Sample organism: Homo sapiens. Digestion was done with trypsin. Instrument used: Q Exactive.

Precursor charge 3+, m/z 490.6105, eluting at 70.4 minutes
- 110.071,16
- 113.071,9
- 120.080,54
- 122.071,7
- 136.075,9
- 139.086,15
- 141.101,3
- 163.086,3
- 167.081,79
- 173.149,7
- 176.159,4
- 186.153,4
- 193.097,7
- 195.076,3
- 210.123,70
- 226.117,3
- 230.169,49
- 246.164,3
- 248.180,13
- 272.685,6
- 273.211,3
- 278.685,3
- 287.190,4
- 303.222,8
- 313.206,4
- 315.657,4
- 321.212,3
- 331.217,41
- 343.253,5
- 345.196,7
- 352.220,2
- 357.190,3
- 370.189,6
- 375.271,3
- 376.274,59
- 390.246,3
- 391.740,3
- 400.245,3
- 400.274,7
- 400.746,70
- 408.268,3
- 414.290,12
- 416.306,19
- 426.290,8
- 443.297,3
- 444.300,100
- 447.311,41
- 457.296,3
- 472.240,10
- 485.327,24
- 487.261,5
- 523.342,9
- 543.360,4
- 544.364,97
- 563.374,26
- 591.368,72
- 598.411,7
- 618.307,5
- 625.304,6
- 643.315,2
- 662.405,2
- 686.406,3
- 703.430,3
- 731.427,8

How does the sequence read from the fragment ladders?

Neutral precursor mass: 1468.810 Da, from m/z 490.6105 at charge 3+.

Series: y; read from: C-terminus; start: water plus a proton (19.018):
y1 376.274: +357.256 = K(+229.16)
y2 447.311: +71.037 = A
y3 544.364: +97.053 = P
Beyond the last y ion, up to the whole peptide (MH+): 925.45 = a gap of unknown composition

b series (read from the N-terminus; start 1.007, a proton):
b1 331.217: +330.210 = T with the terminal +229.16
b2 444.300: +113.083 = L/I
b3 591.368: +147.068 = F
b4 662.405: +71.037 = A

Given the precursor mass, the b ion at 662.405 and the y ion at 544.364 break bonds that are 264.06 apart: a gap of unknown composition

Putting the steps together: [TMT6plex]-TLFA[264.06]PAK[TMT6plex]. This is not a full sequence. Leu and Ile weigh the same, so both are written L.

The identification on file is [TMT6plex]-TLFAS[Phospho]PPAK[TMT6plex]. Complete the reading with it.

264.06 Da is S[Phospho]P, whose residues add up to 264.051.
Calculated mass 1468.810 Da; observed 1468.810 Da.

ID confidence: very high, 99%
Explained peaks:
Imm-F 120.080
intact tag 230.169
y3^2 272.685
a1 303.222
y4^2 321.212
b1 331.217
y1 376.274
a2 416.306
b2-H2O 426.290
b2 444.300
y2 447.311
y3 544.364
a3 563.374
b3 591.368
b4 662.405
b5-H3PO4 731.427